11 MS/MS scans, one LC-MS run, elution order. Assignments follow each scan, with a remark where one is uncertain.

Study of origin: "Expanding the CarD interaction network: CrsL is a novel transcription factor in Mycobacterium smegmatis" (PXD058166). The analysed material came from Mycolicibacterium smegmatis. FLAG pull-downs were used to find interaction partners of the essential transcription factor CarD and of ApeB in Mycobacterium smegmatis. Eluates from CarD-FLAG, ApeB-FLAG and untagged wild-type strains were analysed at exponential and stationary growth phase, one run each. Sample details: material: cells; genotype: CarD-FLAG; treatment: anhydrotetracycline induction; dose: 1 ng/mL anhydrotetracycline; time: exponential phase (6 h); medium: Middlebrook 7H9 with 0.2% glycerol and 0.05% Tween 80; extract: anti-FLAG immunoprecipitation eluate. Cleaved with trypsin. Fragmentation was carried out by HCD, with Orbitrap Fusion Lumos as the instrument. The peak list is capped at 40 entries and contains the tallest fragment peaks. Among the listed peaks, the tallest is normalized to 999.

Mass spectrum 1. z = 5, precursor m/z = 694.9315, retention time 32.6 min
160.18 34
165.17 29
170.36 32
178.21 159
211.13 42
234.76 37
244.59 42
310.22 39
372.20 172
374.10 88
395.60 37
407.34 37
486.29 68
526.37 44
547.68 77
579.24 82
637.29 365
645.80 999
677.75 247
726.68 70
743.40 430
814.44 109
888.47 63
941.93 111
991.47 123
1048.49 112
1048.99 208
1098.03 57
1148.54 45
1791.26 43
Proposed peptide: KNHEEEM[Oxidation]LALRGQTGGDVNVEM[Oxidation]DAAPGVDLSR (tentative, 60%)
Peak identities: 372.20 is y7++, 743.40 is y7, 814.44 is y8, 941.93 is b17++, 991.47 is b18++, 1048.49 is b19++, 1048.99 is b19++ iso1, 1098.03 is b20++

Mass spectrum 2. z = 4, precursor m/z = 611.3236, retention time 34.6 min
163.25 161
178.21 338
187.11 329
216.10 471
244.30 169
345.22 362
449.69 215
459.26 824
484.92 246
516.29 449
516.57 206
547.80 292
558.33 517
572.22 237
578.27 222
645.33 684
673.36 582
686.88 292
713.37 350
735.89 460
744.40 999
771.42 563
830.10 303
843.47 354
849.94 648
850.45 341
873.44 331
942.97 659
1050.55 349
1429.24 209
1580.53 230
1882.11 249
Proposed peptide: TKYEHELALRQTVEADVNGLR (fairly confident, 90%)
Modifications: none
Formula: C105H172N32O35
Backbone bonds with an ion: 8 of 20
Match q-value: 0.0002
Peak identities: 345.22 is y3, 459.26 is y4, 558.33 is y5, 673.36 is y6, 735.89 is b12++, 744.40 is y7, 771.42 is y14++, 849.94 is b14++, 873.44 is y8, 942.97 is b16++

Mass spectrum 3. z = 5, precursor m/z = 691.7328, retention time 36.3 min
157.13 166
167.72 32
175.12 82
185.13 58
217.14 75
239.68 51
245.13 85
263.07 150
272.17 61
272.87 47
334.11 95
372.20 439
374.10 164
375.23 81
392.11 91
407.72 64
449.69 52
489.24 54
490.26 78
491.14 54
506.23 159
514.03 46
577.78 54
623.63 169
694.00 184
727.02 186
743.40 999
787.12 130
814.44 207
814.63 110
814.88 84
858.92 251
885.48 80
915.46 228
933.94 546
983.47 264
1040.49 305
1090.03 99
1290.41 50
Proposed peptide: KNHEEEMLALRGQTGGDVNVEM[Oxidation]DAAPGVDLSR (fairly confident, 90%)
Modifications: oxidation on M22
Formula: C141H232N44O53S2
Backbone bonds with an ion: 12 of 31
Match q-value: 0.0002
Peak identities: 157.13 is internal LA-CO, 175.12 is y1, 185.13 is internal LA, 217.14 is internal ML-CO, 245.13 is internal ML, 263.07 is internal M[Oxidation]D, 334.11 is internal M[Oxidation]DA, 372.20 is y7++, 374.10 is internal EM[Oxidation]D-H2O, 375.23 is y3, 392.11 is internal EM[Oxidation]D, 407.72 is y8++, 449.69 is b7++, 490.26 is y4, 506.23 is b8++, 694.00 is b19+++, 727.02 is b20+++, 743.40 is y7, 814.44 is y8, 885.48 is y9, 933.94 is b17++, 983.47 is b18++, 1040.49 is b19++, 1090.03 is b20++

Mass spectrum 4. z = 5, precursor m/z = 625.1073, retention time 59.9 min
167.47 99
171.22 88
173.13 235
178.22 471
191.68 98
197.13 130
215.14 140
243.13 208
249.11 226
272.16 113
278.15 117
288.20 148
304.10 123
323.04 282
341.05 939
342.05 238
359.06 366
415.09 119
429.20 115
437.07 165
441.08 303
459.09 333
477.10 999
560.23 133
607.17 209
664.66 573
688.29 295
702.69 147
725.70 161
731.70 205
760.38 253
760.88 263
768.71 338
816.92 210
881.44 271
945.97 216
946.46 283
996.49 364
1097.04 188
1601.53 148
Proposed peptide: ADLEMQIESLTEELAYLKKNHEEEMK (fairly confident, 90%)
Modifications: none
Formula: C134H217N33O48S2
Backbone bonds with an ion: 9 of 25
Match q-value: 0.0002
Peak identities: 272.16 is a3, 278.15 is y2, 429.20 is b4, 560.23 is b5, 664.66 is y16+++, 688.29 is b6, 760.38 is y12++, 760.88 is y12++ iso1, 816.92 is y13++, 881.44 is y14++, 945.97 is y15++, 946.46 is y15++ iso1, 996.49 is y16++

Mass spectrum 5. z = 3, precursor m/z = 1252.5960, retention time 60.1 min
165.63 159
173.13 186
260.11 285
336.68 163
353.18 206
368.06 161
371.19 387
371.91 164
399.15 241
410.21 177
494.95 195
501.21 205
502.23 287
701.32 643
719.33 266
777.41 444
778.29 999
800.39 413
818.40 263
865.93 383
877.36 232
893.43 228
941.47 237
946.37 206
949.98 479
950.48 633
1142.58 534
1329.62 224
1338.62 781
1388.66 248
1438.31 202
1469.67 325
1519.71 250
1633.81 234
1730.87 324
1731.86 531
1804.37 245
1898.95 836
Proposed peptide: SITSMQAVYVPADDYTDPAPATTFAHLDATTELSR (tentative, 60%)
Peak identities: 173.13 is a2, 260.11 is internal MQ, 371.19 is b4-H2O, 399.15 is internal PADD, 502.23 is b5-H2O, 701.32 is b7-H2O, 719.33 is b7, 777.41 is y7, 800.39 is b8-H2O, 818.40 is b8, 865.93 is y16++, 941.47 is y18-NH3++, 949.98 is y18++, 950.48 is y18++ iso1, 1142.58 is y10, 1329.62 is y25-H2O++, 1338.62 is y25++, 1469.67 is y27++, 1633.81 is y15, 1730.87 is y16, 1731.86 is y16 iso1, 1898.95 is y18

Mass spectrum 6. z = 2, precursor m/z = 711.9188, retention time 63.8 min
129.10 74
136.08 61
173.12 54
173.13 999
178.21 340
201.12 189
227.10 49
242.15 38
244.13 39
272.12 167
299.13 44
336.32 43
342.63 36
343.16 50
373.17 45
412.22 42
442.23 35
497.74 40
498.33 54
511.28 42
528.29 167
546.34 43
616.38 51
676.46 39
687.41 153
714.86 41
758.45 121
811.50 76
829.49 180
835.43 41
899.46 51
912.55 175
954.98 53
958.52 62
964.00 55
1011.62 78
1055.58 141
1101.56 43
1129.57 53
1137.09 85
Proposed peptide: SPGGLVTALEPLLR (fairly confident, 90%)
Modifications: none
Formula: C64H111N17O19
Backbone bonds with an ion: 5 of 13
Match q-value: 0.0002
Peak identities: 299.13 is b4, 412.22 is b5, 498.33 is y4, 511.28 is b6, 811.50 is y7, 912.55 is y8, 1011.62 is y9

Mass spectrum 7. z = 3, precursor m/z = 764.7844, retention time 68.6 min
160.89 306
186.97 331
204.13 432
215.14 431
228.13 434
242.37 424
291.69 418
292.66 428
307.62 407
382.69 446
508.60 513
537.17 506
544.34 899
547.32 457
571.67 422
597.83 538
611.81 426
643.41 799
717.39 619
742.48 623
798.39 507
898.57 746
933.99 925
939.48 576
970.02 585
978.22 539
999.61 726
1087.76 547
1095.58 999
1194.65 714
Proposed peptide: LVLGVHYPTDVVTGVVVGALVGK (fairly confident, 90%)
Modifications: none
Formula: C107H178N26O29
Backbone bonds with an ion: 8 of 22
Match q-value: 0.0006
Peak identities: 204.13 is y2, 228.13 is internal VGA, 544.34 is y6, 597.83 is b11++, 643.41 is y7, 717.39 is b14-H2O++, 742.48 is y8, 898.57 is y10, 999.61 is y11, 1095.58 is b10, 1194.65 is b11

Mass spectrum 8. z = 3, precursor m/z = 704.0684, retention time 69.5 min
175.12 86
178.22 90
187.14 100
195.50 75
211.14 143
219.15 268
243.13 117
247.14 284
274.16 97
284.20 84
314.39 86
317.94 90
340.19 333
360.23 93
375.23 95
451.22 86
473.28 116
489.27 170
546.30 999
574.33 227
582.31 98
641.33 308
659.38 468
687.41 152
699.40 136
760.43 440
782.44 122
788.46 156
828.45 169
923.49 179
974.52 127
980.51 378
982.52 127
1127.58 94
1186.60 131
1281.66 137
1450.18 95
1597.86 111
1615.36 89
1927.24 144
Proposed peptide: IGIAIADAGLGIAGETLTAVQR (fairly confident, 90%)
Modifications: none
Formula: C92H160N26O30
Backbone bonds with an ion: 8 of 21
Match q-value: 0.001
Peak identities: 175.12 is y1, 284.20 is b3, 473.28 is y4, 574.33 is y5, 687.41 is y6, 782.44 is b9, 788.46 is y7, 974.52 is y9
Likely co-fragmented peptide: FVIEPLEPGFGYTLGNSLR/3 at m/z 703.70, with 247.14 is b2, 360.23 is b3, 375.23 is y3, 489.27 is y4, 546.30 is y5, 659.38 is y6, 699.40 is b6, 760.43 is y7, 828.45 is b7, 923.49 is y8, 980.51 is y9, 982.52 is b9, 1127.58 is y10, 1186.60 is b11, 1281.66 is y12

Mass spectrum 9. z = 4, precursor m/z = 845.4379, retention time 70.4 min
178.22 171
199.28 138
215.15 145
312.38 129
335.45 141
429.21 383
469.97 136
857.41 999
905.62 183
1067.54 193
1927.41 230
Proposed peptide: KLGIPVIAILDTNC[Carbamidomethyl]DPDVVDYPIPGNDDAIR (tentative, 60%)
Peak identities: 429.21 is y8++, 857.41 is y8, 905.62 is b9, 1067.54 is y10

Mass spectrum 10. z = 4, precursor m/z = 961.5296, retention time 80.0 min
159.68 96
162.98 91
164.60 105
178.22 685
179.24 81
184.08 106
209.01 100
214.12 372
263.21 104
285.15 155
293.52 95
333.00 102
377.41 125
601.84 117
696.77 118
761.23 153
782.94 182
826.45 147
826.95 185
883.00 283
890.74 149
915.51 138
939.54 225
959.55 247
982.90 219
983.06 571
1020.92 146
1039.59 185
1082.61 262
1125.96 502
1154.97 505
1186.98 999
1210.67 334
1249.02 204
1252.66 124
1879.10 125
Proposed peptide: VNAPSEGEIAALRDGATLISLISPALRPDLVEQLGTR (fairly confident, 90%)
Modifications: none
Formula: C167H284N48O55
Backbone bonds with an ion: 11 of 36
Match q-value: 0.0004
Peak identities: 214.12 is b2, 285.15 is b3, 782.94 is y14++, 826.45 is y15++, 826.95 is y15++ iso1, 883.00 is y16++, 915.51 is y8, 939.54 is y17++, 982.90 is y28+++, 983.06 is y18++, 1039.59 is y19++, 1082.61 is y31+++, 1186.98 is y34+++, 1210.67 is y35+++

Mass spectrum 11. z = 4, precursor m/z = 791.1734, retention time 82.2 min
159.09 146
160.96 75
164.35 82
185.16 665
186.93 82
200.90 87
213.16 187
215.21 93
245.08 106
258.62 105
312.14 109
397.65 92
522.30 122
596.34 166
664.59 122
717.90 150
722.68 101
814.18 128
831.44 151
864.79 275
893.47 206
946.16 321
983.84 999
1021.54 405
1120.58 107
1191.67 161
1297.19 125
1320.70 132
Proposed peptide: VLDELTLARTDLEMQIEGLKEELAYLR (fairly confident, 90%)
Modifications: none
Formula: C139H233N35O46S
Backbone bonds with an ion: 7 of 26
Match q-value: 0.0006
Peak identities: 185.16 is a2, 213.16 is b2, 245.08 is internal DE, 522.30 is y4, 596.34 is y10++, 864.79 is y22+++, 893.47 is y7, 983.84 is y25+++, 1021.54 is y26+++, 1191.67 is y10, 1320.70 is y11